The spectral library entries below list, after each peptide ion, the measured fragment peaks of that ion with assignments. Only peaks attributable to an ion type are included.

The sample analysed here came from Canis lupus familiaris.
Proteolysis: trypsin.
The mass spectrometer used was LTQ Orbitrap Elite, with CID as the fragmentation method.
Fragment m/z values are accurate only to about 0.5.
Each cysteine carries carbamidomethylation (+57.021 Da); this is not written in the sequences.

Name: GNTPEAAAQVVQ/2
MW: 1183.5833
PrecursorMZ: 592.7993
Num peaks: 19
273.18 13 b(3)+
370.19 11 b(4)+
473.36 56 y(4)+
481.22 8 b(5)-H2O+
526.25 38 y(5)-H2O+
544.33 67 y(5)+
545.14 15 y(5)+ M+1
552.28 11 b(6)-H2O+
583.84 74 precursor-H2O++
615.34 9 y(6)+
623.44 100 b(7)-H2O+
641.31 41 b(7)+
686.55 28 y(7)+
712.42 18 b(8)+
840.43 43 b(9)+
912.60 14 y(9)+
939.65 23 b(10)+
1038.65 84 b(11)+
1039.61 9 b(11)+ M+1
Estimated probability: 0.99

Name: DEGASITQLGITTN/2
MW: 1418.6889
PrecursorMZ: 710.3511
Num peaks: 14
335.23 46 y(3)+
505.31 21 y(5)+
545.33 24 a(6)+
555.21 29 b(6)-H2O+
601.36 36 y(6)-NH3+
618.25 64 y(6)+
674.55 66 b(7)+
701.68 69 precursor-H2O++
746.57 26 y(7)+
847.51 82 y(8)+
915.60 60 b(9)+
972.69 23 b(10)+
1047.72 21 y(10)+
1085.68 100 b(11)+
Estimated probability: 0.99